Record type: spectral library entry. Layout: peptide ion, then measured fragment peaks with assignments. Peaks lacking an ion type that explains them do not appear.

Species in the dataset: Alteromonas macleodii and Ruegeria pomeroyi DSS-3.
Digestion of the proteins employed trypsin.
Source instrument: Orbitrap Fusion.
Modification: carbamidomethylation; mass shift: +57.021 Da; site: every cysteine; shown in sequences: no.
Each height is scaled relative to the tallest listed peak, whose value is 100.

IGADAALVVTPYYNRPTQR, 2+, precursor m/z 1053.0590
• 171.112 5 "b(2)"
• 175.119 43 "y(1)"
• 185.129 7 "internal AL"
• 256.165 4 "internal AAL"
• 315.131 5 "internal GADA"
• 357.176 9 "b(4)"
• 371.191 7 "internal DAAL"
• 400.222 5 "a(5)"
• 410.203 7 "b(5)-H2O"
• 428.214 7 "b(5)"
• 499.250 36 "b(6)"
• 501.280 24 "y(4)"
• 612.344 5 "b(7)"
• 711.394 15 "b(8)"
• 810.475 6 "b(9)"
• 874.972 100 "y(15)^2"
• 1044.057 15 "precursor-H2O^2"
• 1044.552 34 "precursor-NH3^2"
• 1177.566 33 "y(9)-NH3"
• 1194.612 18 "y(9)"
• 1278.628 24 "y(10)-NH3"
• 1295.674 16 "y(10)"
• 1377.696 24 "y(11)-NH3"
• 1394.724 6 "y(11)"
• 1476.749 16 "y(12)-NH3"
• 1493.801 7 "y(12)"
Est. probability: 0.99

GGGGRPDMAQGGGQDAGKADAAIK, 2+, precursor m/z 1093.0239
• 258.107 16 "internal ADA"
• 331.234 10 "y(3)"
• 385.192 54 "b(5)"
• 402.269 57 "y(4)"
• 517.295 14 "y(5)"
• 588.337 12 "y(6)"
• 597.279 77 "b(7)"
• 773.456 13 "y(8)"
• 799.353 41 "b(9)"
• 844.479 53 "y(9)"
• 892.394 20 "b(20)^2"
• 927.419 32 "b(10)"
• 927.903 13 "b(21)^2"
• 963.427 54 "b(22)^2"
• 984.428 21 "b(11)"
• 1019.970 46 "b(23)^2"
• 1020.468 74 "b(23)^2 iso1"
• 1084.020 35 "precursor-H2O^2"
• 1084.508 46 "precursor-NH3^2"
• 1341.561 100 "b(15)"
• 1412.584 32 "b(16)"
• 1469.604 31 "b(17)"
• 1588.776 40 "y(17)"
• 1597.694 16 "b(18)"
• 1783.764 57 "b(20)"
Est. probability: 0.99

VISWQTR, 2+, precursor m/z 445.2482
• 158.092 8 "y(1)-NH3"
• 159.092 23 "imm W"
• 175.119 30 "y(1)"
• 185.165 52 "a(2)"
• 213.159 10 "b(2)"
• 276.166 4 "y(2)"
• 387.198 4 "y(3)-NH3"
• 404.224 8 "y(3)"
• 590.305 11 "y(4)"
• 677.335 100 "y(5)"
• 790.419 12 "y(6)"
Est. probability: 0.99